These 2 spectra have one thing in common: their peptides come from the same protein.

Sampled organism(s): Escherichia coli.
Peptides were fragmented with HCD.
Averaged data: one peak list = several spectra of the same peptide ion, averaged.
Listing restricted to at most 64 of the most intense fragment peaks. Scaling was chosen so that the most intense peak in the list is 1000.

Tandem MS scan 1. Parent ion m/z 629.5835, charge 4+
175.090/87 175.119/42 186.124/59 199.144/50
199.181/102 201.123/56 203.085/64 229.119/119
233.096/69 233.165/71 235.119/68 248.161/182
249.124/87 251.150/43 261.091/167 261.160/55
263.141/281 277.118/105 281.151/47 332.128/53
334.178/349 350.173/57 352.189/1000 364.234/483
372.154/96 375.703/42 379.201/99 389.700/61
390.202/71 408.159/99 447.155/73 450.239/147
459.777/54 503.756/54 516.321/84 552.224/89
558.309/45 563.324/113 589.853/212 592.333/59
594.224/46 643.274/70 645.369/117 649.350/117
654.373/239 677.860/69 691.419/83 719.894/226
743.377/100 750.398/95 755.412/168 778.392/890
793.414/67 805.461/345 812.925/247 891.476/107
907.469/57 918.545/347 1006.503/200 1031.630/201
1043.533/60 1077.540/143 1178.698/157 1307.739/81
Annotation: 175.090 (AM-CO internal), 199.181 (a2), 201.123 (ID-CO internal), 203.085 (AM internal), 229.119 (ID internal), 233.096 (MT internal), 233.165 (FL-CO internal), 235.119 (HP internal), 248.161 (y2), 249.124 (EF-CO internal), 251.150 (IH internal), 261.091 (ME internal), 261.160 (FL internal), 277.118 (EF internal), 332.128 (AME internal), 364.234 (b3), 379.201 (y3), 389.700 (b7(2+)), 390.202 (EFL internal), 408.159 (MEF internal), 447.155 (DAME internal), 450.239 (y4), 459.777 (y8(2+)), 503.756 (b9(2+)), 516.321 (y9(2+)), 563.324 (y5), 589.853 (y10(2+)), 592.333 (b5), 643.274 (PMGEID internal), 645.369 (y11-H2O(2+)), 649.350 (b6), 654.373 (y11(2+)), 691.419 (y6), 719.894 (y12(2+)), 750.398 (a7), 755.412 (y13(2+)), 778.392 (b7), 805.461 (y7), 812.925 (y14(2+)), 891.476 (b8), 918.545 (y8), 1006.503 (b9), 1031.630 (y9), 1077.540 (b10), 1178.698 (y10), 1307.739 (y11)
Best match: IIHPMGEIDAMEFLINKLAMTK 0.99

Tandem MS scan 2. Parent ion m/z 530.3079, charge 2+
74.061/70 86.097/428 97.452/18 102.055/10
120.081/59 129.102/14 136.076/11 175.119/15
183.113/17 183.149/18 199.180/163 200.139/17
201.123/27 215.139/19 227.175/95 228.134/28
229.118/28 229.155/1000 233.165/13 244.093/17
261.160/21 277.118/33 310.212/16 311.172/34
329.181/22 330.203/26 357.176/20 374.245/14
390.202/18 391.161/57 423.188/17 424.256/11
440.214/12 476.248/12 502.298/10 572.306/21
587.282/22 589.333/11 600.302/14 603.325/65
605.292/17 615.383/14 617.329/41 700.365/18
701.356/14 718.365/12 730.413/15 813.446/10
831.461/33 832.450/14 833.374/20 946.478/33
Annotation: 74.061 (immonium T), 86.097 (immonium L/I), 102.055 (immonium E), 120.081 (immonium F), 199.180 (a2), 200.139 (NL-CO internal), 215.139 (LT internal), 227.175 (b2), 228.134 (NL internal), 229.155 (y2), 233.165 (LF-CO internal), 244.093 (EN internal), 261.160 (LF internal), 277.118 (FE internal), 311.172 (NLT-H2O internal), 329.181 (NLT internal), 330.203 (y3), 357.176 (ENL internal), 374.245 (b3), 390.202 (LFE internal), 391.161 (FEN internal), 589.333 (a5), 600.302 (b5-NH3), 617.329 (b5), 730.413 (b6), 813.446 (b7-H2O), 831.461 (b7), 832.450 (b7 isotope)
Best match: ILFENLTPL 0.99

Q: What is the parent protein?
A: Transcription termination factor Rho (rho, P0AG30).

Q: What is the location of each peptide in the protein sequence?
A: ILFENLTPL (131-139), IIHPMGEIDAMEFLINKLAMTK (386-407).

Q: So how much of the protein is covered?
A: 31 of 419 amino acid residues (7%).